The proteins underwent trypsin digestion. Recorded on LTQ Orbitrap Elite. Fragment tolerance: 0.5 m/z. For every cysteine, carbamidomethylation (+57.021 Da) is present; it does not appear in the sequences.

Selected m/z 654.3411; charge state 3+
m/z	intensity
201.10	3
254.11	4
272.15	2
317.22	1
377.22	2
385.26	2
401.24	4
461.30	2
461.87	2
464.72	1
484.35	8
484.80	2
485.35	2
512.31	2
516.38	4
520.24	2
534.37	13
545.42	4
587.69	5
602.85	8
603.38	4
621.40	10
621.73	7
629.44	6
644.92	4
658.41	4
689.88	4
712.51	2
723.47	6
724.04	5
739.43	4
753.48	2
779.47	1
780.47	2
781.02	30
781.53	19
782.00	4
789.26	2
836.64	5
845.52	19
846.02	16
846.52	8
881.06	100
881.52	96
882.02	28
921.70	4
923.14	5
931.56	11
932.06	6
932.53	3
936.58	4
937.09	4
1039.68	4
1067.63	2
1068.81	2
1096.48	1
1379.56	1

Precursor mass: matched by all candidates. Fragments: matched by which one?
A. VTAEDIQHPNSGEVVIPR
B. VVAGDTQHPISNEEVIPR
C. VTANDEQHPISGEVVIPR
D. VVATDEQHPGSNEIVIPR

Result: A, VTAEDIQHPNSGEVVIPR.

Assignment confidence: almost certain, 99%
Identified fragments:
b(2): 201.10
b(4): 401.24
y(4): 484.35
b(5): 516.38
y(10)²⁺: 534.37
y(11)²⁺: 602.85
y(17)³⁺: 621.40
b(6): 629.44
b(13)²⁺: 689.88
y(6): 712.51
y(13)²⁺: 723.47
y(14)²⁺: 781.02
y(15)²⁺ or b(16)²⁺: 845.52
y(16)²⁺: 881.06
y(17)²⁺: 931.56
y(10): 1067.63